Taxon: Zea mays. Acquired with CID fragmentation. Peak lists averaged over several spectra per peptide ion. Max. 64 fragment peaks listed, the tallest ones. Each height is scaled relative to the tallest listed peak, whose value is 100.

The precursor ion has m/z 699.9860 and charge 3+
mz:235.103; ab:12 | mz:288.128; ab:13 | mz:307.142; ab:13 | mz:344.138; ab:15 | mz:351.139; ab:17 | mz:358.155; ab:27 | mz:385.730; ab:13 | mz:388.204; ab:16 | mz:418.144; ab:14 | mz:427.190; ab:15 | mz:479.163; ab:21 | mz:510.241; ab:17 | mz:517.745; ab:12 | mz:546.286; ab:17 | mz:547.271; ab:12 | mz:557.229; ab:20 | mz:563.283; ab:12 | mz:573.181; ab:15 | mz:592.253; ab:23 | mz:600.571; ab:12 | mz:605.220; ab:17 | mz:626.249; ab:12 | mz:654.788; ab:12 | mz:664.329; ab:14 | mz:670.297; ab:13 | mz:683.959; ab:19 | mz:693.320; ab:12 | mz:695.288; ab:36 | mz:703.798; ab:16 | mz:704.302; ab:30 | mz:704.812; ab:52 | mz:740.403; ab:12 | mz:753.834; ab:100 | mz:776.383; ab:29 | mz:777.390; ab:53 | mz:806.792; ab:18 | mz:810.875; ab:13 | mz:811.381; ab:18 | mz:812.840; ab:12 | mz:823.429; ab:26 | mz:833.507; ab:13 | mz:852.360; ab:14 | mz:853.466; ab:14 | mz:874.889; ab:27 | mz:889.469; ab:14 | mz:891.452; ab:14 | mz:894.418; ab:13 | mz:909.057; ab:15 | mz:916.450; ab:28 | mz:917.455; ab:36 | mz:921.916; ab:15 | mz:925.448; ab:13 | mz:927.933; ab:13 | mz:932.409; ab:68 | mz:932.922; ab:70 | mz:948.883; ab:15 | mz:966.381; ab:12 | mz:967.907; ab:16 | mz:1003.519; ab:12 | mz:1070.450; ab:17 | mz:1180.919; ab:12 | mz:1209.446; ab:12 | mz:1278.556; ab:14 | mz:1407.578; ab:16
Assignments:
776.383 y6
889.469 y7 +I
1003.519 y8 +N
1278.556 y10 +N(+0.98)C(+57.02)
1407.578 y11 +E
704.302 y11^2
753.834 y12^2 +V
874.889 y14^2 +EL
932.409 y15^2 +D
235.103 b2 +AY
479.163 b4 +DE
592.253 b5 +L
1209.446 b10
695.288 y11-H2O^2
967.907 b16-NH3^2
344.138 VEN(+0.98) internal
358.155 DEL internal
932.922 y15^2 13C
Top hit: AYDELVEN(+0.98)C(+57.02)NILESHYK
Estimated confidence: highly likely
Lower-ranked matches: AYDELVENC(+57.02)N(+0.98)ILESHYK (less likely)
Localization is not certain.
Mods: deamidation on N8 and carbamidomethylation on C9 | Calculated mass: 2096.9361 Da | Protein: Pyruvate, phosphate dikinase 1, chloroplastic (PPDK1, P11155) | Protein's organism: Zea mays